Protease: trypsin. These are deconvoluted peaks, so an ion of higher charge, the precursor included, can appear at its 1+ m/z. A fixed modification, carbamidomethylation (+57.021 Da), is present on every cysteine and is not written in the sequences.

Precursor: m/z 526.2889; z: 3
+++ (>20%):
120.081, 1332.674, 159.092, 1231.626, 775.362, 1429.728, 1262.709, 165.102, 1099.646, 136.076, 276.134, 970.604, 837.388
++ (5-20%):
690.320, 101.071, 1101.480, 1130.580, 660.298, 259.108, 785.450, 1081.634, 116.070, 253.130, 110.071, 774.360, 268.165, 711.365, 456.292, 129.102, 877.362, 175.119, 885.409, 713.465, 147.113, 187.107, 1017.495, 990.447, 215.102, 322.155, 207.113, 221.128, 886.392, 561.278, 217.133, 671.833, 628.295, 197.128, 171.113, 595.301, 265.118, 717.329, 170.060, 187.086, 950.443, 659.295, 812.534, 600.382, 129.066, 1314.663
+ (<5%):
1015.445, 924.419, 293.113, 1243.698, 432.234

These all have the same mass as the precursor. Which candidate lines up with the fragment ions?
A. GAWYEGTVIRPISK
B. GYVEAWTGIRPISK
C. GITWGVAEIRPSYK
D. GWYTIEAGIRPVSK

Choice A, GAWYEGTVIRPISK. Matches among the b and y ions: 8 for A, 3 for B, 2 for C and 1 for D.

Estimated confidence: 0.99
Marked peaks: a2 (101.071); b2 (129.066); y1-18 (129.102); Imm-Y (136.076); y1 (147.113); Imm-W (159.092); y5 (600.382); y6 (713.465); y7 (812.534); y9 (970.604); y10-18 (1081.634); y10 (1099.646); y11 (1262.709)